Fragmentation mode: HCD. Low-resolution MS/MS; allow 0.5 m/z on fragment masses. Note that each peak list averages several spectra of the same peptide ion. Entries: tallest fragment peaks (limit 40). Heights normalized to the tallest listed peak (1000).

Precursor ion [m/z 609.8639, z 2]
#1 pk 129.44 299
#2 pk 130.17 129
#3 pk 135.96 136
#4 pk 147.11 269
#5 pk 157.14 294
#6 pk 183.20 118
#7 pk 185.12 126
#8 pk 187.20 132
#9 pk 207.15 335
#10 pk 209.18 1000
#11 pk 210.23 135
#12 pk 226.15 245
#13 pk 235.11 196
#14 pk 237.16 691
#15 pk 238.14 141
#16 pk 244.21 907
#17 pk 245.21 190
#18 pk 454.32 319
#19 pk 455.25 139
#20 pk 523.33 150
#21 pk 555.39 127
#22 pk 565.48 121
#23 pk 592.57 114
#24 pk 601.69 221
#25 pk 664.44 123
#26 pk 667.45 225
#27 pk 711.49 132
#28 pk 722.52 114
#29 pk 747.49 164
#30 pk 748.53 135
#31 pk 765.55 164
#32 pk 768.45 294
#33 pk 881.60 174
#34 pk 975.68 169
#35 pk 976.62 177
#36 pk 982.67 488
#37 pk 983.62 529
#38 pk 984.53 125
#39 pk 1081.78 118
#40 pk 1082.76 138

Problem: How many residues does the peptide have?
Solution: The peptide has 12 residues.

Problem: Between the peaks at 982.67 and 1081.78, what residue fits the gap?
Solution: Gap 99.11: valine (V), residue mass 99.07.

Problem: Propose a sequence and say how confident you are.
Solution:
  HVGTIGVTPLPK [near certain]

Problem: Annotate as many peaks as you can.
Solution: y1-NH3 130.17, y1 147.11, a2 209.18, y2-H2O 226.15, b2 237.16, y2 244.21, y4 454.32, y5 555.39, b6 565.48, b7 664.44, y7 711.49, b8-H2O 747.49, b8 765.55, b10 975.68, y10 982.67, y11 1081.78

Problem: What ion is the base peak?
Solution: m/z 209.18 is identified as a2, representing the first 2 residues (HV), charge 1+, minus CO.